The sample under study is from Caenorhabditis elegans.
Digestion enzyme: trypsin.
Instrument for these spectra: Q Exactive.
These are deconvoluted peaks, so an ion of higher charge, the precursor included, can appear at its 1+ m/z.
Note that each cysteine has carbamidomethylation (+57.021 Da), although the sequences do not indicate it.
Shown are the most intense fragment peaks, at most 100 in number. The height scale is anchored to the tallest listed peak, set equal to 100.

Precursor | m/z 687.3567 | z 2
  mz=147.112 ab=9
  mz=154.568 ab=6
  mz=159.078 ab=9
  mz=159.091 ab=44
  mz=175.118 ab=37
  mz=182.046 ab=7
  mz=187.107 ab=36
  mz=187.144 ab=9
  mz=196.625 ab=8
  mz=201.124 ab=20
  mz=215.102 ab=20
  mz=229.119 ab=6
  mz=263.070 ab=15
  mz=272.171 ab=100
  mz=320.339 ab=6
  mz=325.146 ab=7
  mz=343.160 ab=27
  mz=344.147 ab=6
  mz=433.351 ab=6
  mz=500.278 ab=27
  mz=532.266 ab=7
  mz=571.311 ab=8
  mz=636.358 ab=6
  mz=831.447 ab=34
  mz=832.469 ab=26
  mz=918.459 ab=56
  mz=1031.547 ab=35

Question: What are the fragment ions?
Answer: y1 +R 175.118, y4 +EVE 532.266, y7 +SWI 918.459, y8 +I 1031.547, b2 +DV 215.102, b3 +Q 343.160, b3-H2O 325.146, a2 187.107, int. IS 201.124, int. EV 229.119, immonium W 159.091

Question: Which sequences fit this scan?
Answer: DVQISWIEVER
Confidence: near certain, 99%
Alternatives: -

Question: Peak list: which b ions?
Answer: b2 and b3.

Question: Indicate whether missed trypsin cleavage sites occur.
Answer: Missed sites: 0.

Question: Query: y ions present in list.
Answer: y1, y4, y7 and y8.